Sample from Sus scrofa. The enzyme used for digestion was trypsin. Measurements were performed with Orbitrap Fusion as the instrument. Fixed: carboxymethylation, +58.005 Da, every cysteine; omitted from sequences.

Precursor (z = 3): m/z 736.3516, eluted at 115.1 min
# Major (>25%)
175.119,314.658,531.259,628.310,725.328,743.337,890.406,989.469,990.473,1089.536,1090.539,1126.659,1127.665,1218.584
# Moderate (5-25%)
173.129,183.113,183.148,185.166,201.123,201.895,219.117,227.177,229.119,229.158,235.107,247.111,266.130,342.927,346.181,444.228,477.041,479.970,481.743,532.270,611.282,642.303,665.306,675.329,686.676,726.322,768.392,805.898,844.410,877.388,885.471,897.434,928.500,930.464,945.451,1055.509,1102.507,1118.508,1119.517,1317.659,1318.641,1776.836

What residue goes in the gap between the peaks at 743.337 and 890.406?
Here the gap is 147.069, a match for phenylalanine (F) with its residue mass of 147.068.

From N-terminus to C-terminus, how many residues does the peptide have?
Number of residues: 20.

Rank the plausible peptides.
YGGLHFSDLVEVFS(fo)PPGSDR (90%)

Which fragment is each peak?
[(890.41, "y8"), (990.47, "b9"), (628.31, "y6"), (743.34, "y7"), (1218.58, "b11"), (314.66, "y6++"), (989.47, "y9"), (1090.54, "b10 13C"), (531.26, "y5"), (1089.54, "b10"), (725.33, "y7-H2O"), (175.12, "y1"), (1317.66, "b12"), (877.39, "b8"), (201.12, "int. DL-CO"), (1119.52, "y10 13C"), (1118.51, "y10"), (229.12, "int. DL"), (675.33, "b6"), (611.28, "y6-NH3"), (726.32, "y7-NH3"), (235.11, "int. FS"), (266.13, "y5++")]